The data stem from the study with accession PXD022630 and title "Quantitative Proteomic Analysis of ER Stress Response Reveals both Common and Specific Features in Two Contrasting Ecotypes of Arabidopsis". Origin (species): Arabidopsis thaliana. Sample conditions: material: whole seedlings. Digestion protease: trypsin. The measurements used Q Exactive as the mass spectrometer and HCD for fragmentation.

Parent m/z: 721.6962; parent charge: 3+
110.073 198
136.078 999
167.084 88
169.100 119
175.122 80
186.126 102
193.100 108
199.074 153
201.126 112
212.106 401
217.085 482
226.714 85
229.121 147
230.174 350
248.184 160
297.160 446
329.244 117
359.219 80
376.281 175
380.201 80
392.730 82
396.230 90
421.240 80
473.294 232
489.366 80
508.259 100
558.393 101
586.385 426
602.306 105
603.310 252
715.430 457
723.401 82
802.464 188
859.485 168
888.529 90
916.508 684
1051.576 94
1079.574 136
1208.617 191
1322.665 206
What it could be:
- [TMT6plex]-VSGLESGGYENPNPAQVES (very high)
Calculated monoisotopic mass: 2162.0330 Da; Intensity explained: 73%; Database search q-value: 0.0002; Protein match: Fanconi anemia group D2 protein (MLP3.2, Q8W482); Location: 50-68; Observed mass: 2162.067 Da; Order taken from the database: S2-L4, P12-S19
Annotation: {"b(1)": 329.244, "b(4)": 586.385, "b(5)": 715.430, "b(6)": 802.464, "b(7)": 859.485, "b(8)": 916.508, "b(9)": 1079.574, "b(10)": 1208.617, "b(11)": 1322.665, "y(2)-H2O": 217.085, "a(4)": 558.393, "a(9)": 1051.576, "int PA": 169.100, "int VE-CO": 201.126, "int NP": 212.106, "int VE": 229.121, "int PAQ": 297.160, "int PNPA": 380.201, "int PAQV": 396.230, "int PNPAQ": 508.259, "Imm-Y": 136.078, "cleaved tag": 230.174}